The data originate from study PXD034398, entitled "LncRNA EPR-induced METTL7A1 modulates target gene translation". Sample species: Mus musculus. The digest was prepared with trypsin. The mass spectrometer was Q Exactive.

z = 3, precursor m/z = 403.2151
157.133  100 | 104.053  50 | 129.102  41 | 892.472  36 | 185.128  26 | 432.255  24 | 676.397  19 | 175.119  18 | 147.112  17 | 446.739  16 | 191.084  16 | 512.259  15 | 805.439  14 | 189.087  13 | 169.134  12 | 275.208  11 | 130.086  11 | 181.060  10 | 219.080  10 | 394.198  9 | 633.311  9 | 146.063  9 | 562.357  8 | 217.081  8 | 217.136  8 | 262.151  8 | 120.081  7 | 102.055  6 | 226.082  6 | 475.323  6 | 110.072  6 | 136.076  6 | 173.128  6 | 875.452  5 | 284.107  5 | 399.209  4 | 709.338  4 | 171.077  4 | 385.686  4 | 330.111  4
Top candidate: ALMSENSSLKK
Confidence: almost certain, 99%
Molecular formula: C50H90N14O18S | Precursor mass error: -3.6 ppm | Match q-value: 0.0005 | Precursor neutral mass: 1206.623 Da
Interpreted peaks:
157.133  100 = a2 | 104.053  50 = Imm-M | 129.102  41 = y1-H2O | 892.472  36 = y8 | 185.128  26 = b2 | 432.255  24 = unknown | 676.397  19 = y6 | 175.119  18 = unknown | 147.112  17 = y1 | 446.739  16 = y8(2+) | 191.084  16 = int MS-CO | 512.259  15 = y9(2+) | 805.439  14 = y7 | 189.087  13 = int SE-CO | 169.134  12 = unknown | 275.208  11 = y2 | 130.086  11 = y1-NH3 | 181.060  10 = unknown | 219.080  10 = int MS | 394.198  9 = unknown | 633.311  9 = unknown | 146.063  9 = unknown | 562.357  8 = y5 | 217.081  8 = int SE | 217.136  8 = unknown | 262.151  8 = unknown | 120.081  7 = unknown | 102.055  6 = Imm-E | 226.082  6 = unknown | 475.323  6 = y4 | 110.072  6 = unknown | 136.076  6 = unknown | 173.128  6 = unknown | 875.452  5 = y8-NH3 | 284.107  5 = unknown | 399.209  4 = unknown | 709.338  4 = unknown | 171.077  4 = unknown | 385.686  4 = unknown | 330.111  4 = unknown